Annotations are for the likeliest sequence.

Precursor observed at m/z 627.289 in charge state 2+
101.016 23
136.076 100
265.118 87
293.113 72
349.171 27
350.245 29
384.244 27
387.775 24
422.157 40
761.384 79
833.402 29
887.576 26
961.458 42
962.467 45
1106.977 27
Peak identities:
| m/z | ion |
|---|---|
| 136.076 | Imm-Y |
| 265.118 | a2 |
| 293.113 | b2 |
| 349.171 | y3 |
| 422.157 | b3 |
| 761.384 | y7 |
| 961.458 | y9 |
| 962.467 | y9 M+1 |
Top candidate: YEEAPAMISDK (confidence 90%)
Mods: none; Molecular formula: C54H84N12O20S; Calculated monoisotopic mass: 1252.5646 Da; Intensity explained: 73%; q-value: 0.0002; Species: Eubacterium maltosivorans; Observed mass: 1252.563 Da; Residues whose order the peaks leave open: Y1-E2, P5-I8, S9-K11

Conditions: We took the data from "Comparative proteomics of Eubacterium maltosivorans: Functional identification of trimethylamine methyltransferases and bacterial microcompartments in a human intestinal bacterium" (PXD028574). Material from Eubacterium maltosivorans was analysed. Sample conditions: material: cells; medium: basal medium with 2.5 g/L peptone and 2.5 g/L yeast extract; time: late exponential phase. The digest was prepared with trypsin. Run on Orbitrap Exploris 480, fragmented with HCD.